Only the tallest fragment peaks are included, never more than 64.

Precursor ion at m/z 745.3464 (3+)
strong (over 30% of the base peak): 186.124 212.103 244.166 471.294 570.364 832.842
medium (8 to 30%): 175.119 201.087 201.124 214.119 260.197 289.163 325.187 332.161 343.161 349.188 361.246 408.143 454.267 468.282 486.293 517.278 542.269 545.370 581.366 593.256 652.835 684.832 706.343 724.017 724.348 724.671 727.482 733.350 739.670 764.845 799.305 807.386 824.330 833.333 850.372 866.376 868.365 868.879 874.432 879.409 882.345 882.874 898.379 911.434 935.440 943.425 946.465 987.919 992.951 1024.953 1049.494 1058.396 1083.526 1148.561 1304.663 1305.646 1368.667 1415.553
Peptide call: [Carbamidomethyl]-KYEDIC[Carbamidomethyl]PSTHNM[Oxidation]DVPNIK - moderate, 80%; else K[Carbamidomethyl]YEDIC[Carbamidomethyl]PSTHNM[Oxidation]DVPNIK - very low, 10%
Positional isomers that this scan does not fully resolve.
Observed mass: 2233.017 Da
Interpreted peaks (first sequence):
m/z 186.124: b1
m/z 212.103: internal-PN
m/z 260.197: y2
m/z 325.187: internal-PNI
m/z 332.161: b2-NH3
m/z 349.188: b2
m/z 408.143: internal-YED
m/z 454.267: y4-NH3
m/z 471.294: y4
m/z 542.269: y9 2+
m/z 570.364: y5
m/z 593.256: b4
m/z 652.835: y12-CH4SO 2+
m/z 684.832: y12 2+
m/z 706.343: b5
m/z 724.017: prec-CH4SO 3+
m/z 724.348: prec-CH4SO 3+ M+1
m/z 739.670: prec-NH3 3+
m/z 764.845: y13 2+
m/z 824.330: b13-NH3 2+
m/z 832.842: b13 2+
m/z 866.376: b6
m/z 943.425: y16 2+
m/z 946.465: y8
m/z 987.919: b16 2+
m/z 1024.953: y17 2+
m/z 1083.526: y9
m/z 1304.663: y12-CH4SO
m/z 1368.667: y12

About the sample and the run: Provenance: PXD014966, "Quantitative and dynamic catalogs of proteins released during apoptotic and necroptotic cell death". Sample origin: Homo sapiens. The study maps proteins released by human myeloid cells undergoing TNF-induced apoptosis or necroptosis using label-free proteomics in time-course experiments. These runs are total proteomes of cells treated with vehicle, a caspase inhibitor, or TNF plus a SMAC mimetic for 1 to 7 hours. Urea denaturation and sonication, DTT reduction, iodoacetamide alkylation, LysC/trypsin overnight digestion, C18 StageTip cleanup; label-free LC-MS/MS on Orbitrap instruments. Recorded for this sample: time: 3 h; method: label-free. Digested with trypsin. The fragments were produced by HCD.